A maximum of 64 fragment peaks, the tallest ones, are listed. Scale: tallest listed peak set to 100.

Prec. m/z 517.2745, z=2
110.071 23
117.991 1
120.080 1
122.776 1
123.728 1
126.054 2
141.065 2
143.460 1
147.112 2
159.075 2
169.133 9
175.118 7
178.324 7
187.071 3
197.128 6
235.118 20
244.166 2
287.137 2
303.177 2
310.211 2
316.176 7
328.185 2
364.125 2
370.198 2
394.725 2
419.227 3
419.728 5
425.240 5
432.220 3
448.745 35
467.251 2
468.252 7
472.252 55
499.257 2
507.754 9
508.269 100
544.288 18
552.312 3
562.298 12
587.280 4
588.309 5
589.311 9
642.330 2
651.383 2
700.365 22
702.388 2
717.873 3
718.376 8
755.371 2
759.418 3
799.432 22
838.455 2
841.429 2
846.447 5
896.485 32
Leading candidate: HPVLDPAER
Estimated confidence: 0.99
PTMs: none | Formula: C45H72N14O14 | Theoretical neutral mass: 1032.5352 Da | Precursor error: -0.8 ppm | Matched intensity: 78% | Backbone bonds with an ion: 6 of 8 | Protein's organism: Rhodotorula toruloides | Precursor neutral mass: 1032.534 Da
Matched peaks: {"imm. H": 110.07, "int(PV-28)": 169.13, "y1": 175.12, "int(PV)": 197.13, "b2": 235.12, "y2-17": 287.14, "int(PVL)": 310.21, "b3-18": 316.18, "int(VLD)": 328.19, "int(PVLD)": 425.24, "y8(2+)": 448.75, "y4": 472.25, "p-18(2+)": 508.27, "b5-18": 544.29, "b5": 562.30, "y5": 587.28, "y6": 700.37, "y7": 799.43, "b8-18": 841.43, "y8": 896.49}

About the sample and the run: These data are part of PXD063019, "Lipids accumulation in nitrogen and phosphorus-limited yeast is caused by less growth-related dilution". Organisms in this study: Yarrowia lipolytica and Rhodotorula toruloides. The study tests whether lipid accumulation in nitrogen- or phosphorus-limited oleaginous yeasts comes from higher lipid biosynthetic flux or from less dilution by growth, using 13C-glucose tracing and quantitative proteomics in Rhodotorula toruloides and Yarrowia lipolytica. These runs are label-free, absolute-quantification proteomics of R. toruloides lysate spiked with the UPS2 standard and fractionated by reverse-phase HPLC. Conditions of this sample: strain: IFO0880; material: cells; method: label-free data-dependent acquisition, Orbitrap Fusion Lumos. Enzymatic digestion was performed using trypsin. Peptide fragmentation: HCD.